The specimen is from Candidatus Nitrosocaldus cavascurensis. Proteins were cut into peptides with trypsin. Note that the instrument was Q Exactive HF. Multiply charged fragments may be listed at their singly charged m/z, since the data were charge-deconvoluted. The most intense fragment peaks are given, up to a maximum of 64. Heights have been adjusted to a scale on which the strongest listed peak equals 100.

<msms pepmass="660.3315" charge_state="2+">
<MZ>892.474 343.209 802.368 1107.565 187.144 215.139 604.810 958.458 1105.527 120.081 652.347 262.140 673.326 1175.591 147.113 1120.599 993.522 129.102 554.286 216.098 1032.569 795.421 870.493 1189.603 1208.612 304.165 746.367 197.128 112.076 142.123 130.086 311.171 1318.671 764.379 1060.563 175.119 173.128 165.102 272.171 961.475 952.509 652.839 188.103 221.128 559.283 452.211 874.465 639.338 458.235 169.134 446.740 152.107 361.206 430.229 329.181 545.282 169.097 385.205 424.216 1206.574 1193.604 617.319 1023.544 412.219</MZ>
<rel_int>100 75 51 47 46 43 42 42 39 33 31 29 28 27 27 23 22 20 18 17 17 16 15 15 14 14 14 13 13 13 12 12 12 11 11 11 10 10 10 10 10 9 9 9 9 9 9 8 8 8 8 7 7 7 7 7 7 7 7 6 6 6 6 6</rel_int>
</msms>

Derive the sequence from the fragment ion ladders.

Precursor at m/z 660.3315 and 2+, hence neutral mass 1318.648 Da.

y-ion series, C-terminus onward, starting at 19.018 (water plus a proton):
y1 175.119: +156.101 = R
y3 343.209: +168.090 = possibly A + P
y4 458.235: +115.026 = D
y5 559.283: +101.048 = T
y6 673.326: +114.043 = N
y7 802.368: +129.042 = E
y? 958.458: +156.090 = possibly R, or G + V
y? 1105.527: +147.069 = F
y? 1206.574: +101.047 = T
Whole peptide (MH+) minus the last y ion: 113.08 = L/I

Result: LTF[156.090]ENTD[168.090]R, incomplete where a mass is shown. Read L as L or I.

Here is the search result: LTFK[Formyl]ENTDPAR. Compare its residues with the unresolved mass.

- K[Formyl]: calculated 156.090, observed 156.090
- PA: calculated 168.090, observed 168.090
The peptide's calculated mass is 1318.652 Da.

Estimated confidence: 0.90
Fragment annotation: 120.081 imm. F | 175.119 y1 | 187.144 a2 | 197.128 b2-18 | 215.139 b2 | 343.209 y3 | 458.235 y4 | 559.283 y5 | 673.326 y6 | 802.368 y7 | 958.458 y8 | 1105.527 y9 | 1206.574 y10